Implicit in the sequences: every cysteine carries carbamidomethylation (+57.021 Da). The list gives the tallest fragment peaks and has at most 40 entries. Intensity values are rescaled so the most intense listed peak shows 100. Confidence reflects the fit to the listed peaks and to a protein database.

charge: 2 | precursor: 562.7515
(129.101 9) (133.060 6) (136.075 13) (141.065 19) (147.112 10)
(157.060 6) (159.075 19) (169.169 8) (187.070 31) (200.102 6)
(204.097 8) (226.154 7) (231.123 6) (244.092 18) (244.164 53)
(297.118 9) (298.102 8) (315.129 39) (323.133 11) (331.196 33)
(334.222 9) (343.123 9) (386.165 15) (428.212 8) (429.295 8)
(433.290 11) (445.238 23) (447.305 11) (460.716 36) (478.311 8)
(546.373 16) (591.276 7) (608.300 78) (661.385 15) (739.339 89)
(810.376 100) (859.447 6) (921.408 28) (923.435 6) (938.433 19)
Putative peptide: ADQAMYNSPK, probability 99%
Molecular formula: C47H73N13O17S; Calculated monoisotopic mass: 1123.4968 Da; Precursor mass error: -7.4 ppm; Explained intensity: 80%; Bond coverage: 8 of 9; From protein: GldJ (gldJ, A5FJM9); Position in protein: 470-479; Organism: Flavobacterium johnsoniae; Precursor neutral mass: 1123.488 Da
Explained peaks: 129.10 y1-H2O; 136.08 imm Y; 147.11 y1; 159.08 a2; 187.07 b2; 200.10 QA internal; 226.15 y2-H2O; 244.09 DQ internal; 244.16 y2; 297.12 b3-H2O; 298.10 b3-NH3; 315.13 b3; 331.20 y3; 386.17 b4; 428.21 y4-NH3; 445.24 y4; 460.72 y8-H2O++; 591.28 y5-NH3; 608.30 y5; 739.34 y6; 810.38 y7; 921.41 y8-NH3; 938.43 y8

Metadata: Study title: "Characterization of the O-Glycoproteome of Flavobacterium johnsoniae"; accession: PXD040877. Sample from Flavobacterium johnsoniae UW101. Conditions of this sample: strain: UW101; material: soluble fraction; extract: SDS-PAGE gel bands, trypsin digest. Proteins were digested with trypsin. The instrument was Orbitrap Fusion Lumos.